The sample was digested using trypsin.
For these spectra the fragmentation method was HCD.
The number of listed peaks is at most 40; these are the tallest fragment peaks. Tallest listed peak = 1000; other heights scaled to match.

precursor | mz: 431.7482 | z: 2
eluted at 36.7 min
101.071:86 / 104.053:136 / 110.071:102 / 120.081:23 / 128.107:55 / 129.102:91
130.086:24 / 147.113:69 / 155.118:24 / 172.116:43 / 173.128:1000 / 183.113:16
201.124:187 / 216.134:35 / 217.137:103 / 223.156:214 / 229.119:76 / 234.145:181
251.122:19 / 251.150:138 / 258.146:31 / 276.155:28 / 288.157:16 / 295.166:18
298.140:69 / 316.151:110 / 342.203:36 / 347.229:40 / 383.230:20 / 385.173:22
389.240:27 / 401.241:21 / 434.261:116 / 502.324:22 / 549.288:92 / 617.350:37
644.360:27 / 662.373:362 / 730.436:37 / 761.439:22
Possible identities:
1) TVLDSLSK (prob. 99%)
Modifications: none
Formula: C37H67N9O14
Calculated monoisotopic mass: 861.4807 Da
Error: +1.3 ppm
Explained intensity: 67%
Cleavages seen: 7 of 7
Peptide ends: one end was not made by the enzyme
Explained peaks: y1-H2O+ at 129.102, y1-NH3+ at 130.086, y1+ at 147.113, a2+ at 173.128, b2-H2O+ at 183.113, b2+ at 201.124, y2-H2O+ at 216.134, internal-LD at 229.119, y2+ at 234.145, internal-SLS at 288.157, internal-LDS-H2O at 298.140, internal-LDS at 316.151, y3+ at 347.229, y4+ at 434.261, y5+ at 549.288, y6-H2O+ at 644.360, y6+ at 662.373, y7+ at 761.439